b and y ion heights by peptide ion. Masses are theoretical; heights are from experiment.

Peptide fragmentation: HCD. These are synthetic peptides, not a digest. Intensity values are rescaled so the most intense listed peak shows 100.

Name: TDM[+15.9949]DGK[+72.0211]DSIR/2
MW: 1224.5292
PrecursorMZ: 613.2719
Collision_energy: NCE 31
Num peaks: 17
175.119 100 y1
217.082 75 b2
288.203 25 y2
364.117 2 b3
374.203 1 y6^2
375.235 39 y3
479.144 8 b4
490.262 51 y4
505.235 26 y8^2
562.748 5 y9^2
690.378 11 y5
736.282 2 b6
747.400 44 y6
862.427 91 y7
938.341 2 b8
1009.462 36 y8
1124.489 4 y9

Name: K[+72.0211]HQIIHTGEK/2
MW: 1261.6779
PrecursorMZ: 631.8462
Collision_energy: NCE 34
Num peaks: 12
147.113 76 y1
338.182 2 b2
346.708 4 b5^2
466.241 8 b3
531.788 4 y9^2
571.283 72 y5
579.325 83 b4
684.367 100 y6
692.409 61 b5
925.510 17 y8
1062.569 3 y9
1116.580 10 b9

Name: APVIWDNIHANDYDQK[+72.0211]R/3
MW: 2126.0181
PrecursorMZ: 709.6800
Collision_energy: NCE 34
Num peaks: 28
169.097 84 b2
175.119 31 y1
268.166 56 b3
375.235 5 y2
381.250 9 b4
503.294 44 y3
523.775 2 b9^2
567.329 2 b5
609.779 42 y9^2
618.321 10 y4
682.356 2 b6
723.342 15 y11^2
780.856 26 y12^2
781.384 45 y5
796.399 2 b7
873.895 55 y13^2
896.411 17 y6
909.483 3 b8
930.437 45 y14^2
979.971 14 y15^2
1010.454 59 y7
1028.498 2 y16^2
1081.491 100 y8
1218.550 95 y9
1331.634 7 y10
1445.677 5 y11
1560.704 8 y12
1746.783 3 y13

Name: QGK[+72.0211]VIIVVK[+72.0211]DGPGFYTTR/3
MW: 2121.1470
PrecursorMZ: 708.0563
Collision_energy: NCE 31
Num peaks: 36
175.119 32 y1
186.087 14 b2
276.167 9 y2
299.682 2 b5^2
356.224 9 b6^2
372.687 1 y6^2
377.214 14 y3
386.203 24 b3
405.758 2 b7^2
421.214 31 y7^2
449.725 8 y8^2
455.292 2 b8^2
485.272 29 b4
507.238 1 y9^2
540.278 39 y4
555.350 1 b9^2
598.356 38 b5
607.296 7 y10^2
656.830 7 y11^2
687.346 22 y5
689.901 3 b12^2
706.364 1 y12^2
711.440 37 b6
744.367 21 y6
810.508 30 b7
819.448 2 y14^2
841.420 51 y7
898.442 100 y8
909.577 11 b8
969.041 2 y16^2
1013.469 78 y9
1109.693 1 b9
1213.585 25 y10
1281.741 3 b11
1312.653 9 y11
1411.722 3 y12

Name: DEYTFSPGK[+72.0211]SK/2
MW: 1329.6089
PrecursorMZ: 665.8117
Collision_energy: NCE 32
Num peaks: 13
147.113 9 y1
234.145 19 y2
245.077 100 b2
408.140 7 b3
434.261 14 y3
462.245 8 y8^2
491.282 5 y4
509.188 8 b4
588.335 92 y5
675.367 58 y6
822.436 28 y7
923.483 28 y8
1086.547 10 y9

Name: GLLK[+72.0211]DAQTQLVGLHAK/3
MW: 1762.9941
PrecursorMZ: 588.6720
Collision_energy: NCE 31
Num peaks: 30
147.113 59 y1
171.113 65 b2
218.150 19 y2
284.197 22 b3
312.695 7 y6^2
335.692 10 b6^2
355.209 46 y3
369.237 4 y7^2
450.245 7 b8^2
468.293 8 y4
483.790 4 y9^2
484.313 13 b4
525.314 100 y5
547.819 1 y10^2
583.338 11 y11^2
599.340 15 b5
624.383 84 y6
640.852 11 y12^2
670.377 12 b6
737.467 46 y7
740.910 11 y13^2
797.452 16 y14^2
798.436 17 b7
865.525 15 y8
899.483 1 b8
966.573 32 y9
1027.542 1 b9
1094.632 6 y10
1165.669 4 y11
1280.696 13 y12

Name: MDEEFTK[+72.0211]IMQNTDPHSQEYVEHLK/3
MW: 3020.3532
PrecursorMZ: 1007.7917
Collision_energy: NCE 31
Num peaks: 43
147.113 8 y1
247.075 43 b2
260.197 10 y2
313.187 2 y5^2
376.117 45 b3
397.256 27 y3
505.160 43 b4
526.298 12 y4
625.367 10 y5
635.315 13 y10^2
652.228 24 b5
663.291 1 b10^2
683.841 66 y11^2
720.313 1 b11^2
741.355 18 y12^2
753.276 6 b6
788.430 10 y6
791.878 1 y13^2
828.350 1 b13^2
848.900 14 y14^2
912.929 12 y15^2
917.473 9 y7
953.392 20 b7
978.449 100 y16^2
1034.991 49 y17^2
1045.531 3 y8
1066.476 10 b8
1132.563 20 y9
1135.050 31 y18^2
1185.573 47 y19^2
1197.517 1 b9
1248.538 3 b20^2
1259.108 26 y20^2
1269.622 2 y10
1366.675 58 y11
1388.150 1 y22^2
1438.131 3 b23^2
1445.664 9 y23^2
1481.702 15 y12
1582.750 15 y13
1696.792 7 y14
1824.851 2 y15
1955.892 2 y16

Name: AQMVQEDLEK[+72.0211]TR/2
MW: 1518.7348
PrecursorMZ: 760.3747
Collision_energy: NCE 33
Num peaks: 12
175.119 20 y1
200.103 92 b2
276.167 5 y2
331.143 33 b3
430.212 6 b4
476.283 12 y3
605.325 11 y4
718.409 100 y5
833.436 27 y6
962.479 30 y7
1189.606 33 y9
1320.646 33 y10

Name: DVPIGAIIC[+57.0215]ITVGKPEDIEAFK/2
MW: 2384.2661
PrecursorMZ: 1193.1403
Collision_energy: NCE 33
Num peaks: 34
147.113 13 y1
215.103 9 b2
294.181 19 y2
312.155 27 b3
365.218 19 y3
425.239 5 b4
482.261 12 b5
494.261 15 y4
553.298 49 b6
607.345 18 y5
666.382 26 b7
722.372 8 y6
779.466 11 b8
803.911 5 y14^2
851.415 2 y7
860.453 5 y15^2
916.995 4 y16^2
939.497 13 b9
948.467 100 y8
952.514 2 y17^2
981.024 7 y18^2
1052.581 3 b10
1076.562 15 y9
1086.093 31 y20^2
1133.584 70 y10
1153.629 3 b11
1232.652 23 y11
1333.700 52 y12
1446.784 17 y13
1606.815 42 y14
1719.899 35 y15
1832.983 10 y16
1904.020 2 y17
1961.041 7 y18

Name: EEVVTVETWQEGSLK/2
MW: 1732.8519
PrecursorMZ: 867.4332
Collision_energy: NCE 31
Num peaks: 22
147.113 23 y1
259.092 100 b2
260.197 3 y2
347.229 1 y3
358.161 68 b3
404.250 22 y4
457.229 12 b4
533.293 12 y5
558.277 7 b5
657.345 3 b6
661.352 13 y6
786.388 1 b7
847.431 14 y7
948.479 30 y8
1077.521 51 y9
1176.589 32 y10
1277.637 59 y11
1330.616 1 b11
1376.706 12 y12
1387.638 1 b12
1475.774 4 y13
1587.754 1 b14

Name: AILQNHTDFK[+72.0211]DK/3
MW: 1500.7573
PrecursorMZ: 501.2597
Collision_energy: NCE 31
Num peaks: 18
147.113 41 y1
185.128 44 b2
262.140 23 y2
298.213 3 b3
462.256 10 y3
481.733 6 y7^2
538.754 30 y8^2
540.314 1 b5
602.783 14 y9^2
609.324 18 y4
659.325 100 y10^2
715.867 7 y11^2
724.351 10 y5
825.399 22 y6
962.458 12 y7
1076.501 15 y8
1204.559 1 y9
1317.643 1 y10

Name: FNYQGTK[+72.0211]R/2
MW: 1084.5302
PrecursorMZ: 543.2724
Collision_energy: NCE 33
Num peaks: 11
175.119 18 y1
262.119 57 b2
331.185 1 y5^2
375.235 8 y2
412.717 3 y6^2
425.182 13 b3
476.283 6 y3
533.304 100 y4
661.363 59 y5
824.426 85 y6
938.469 21 y7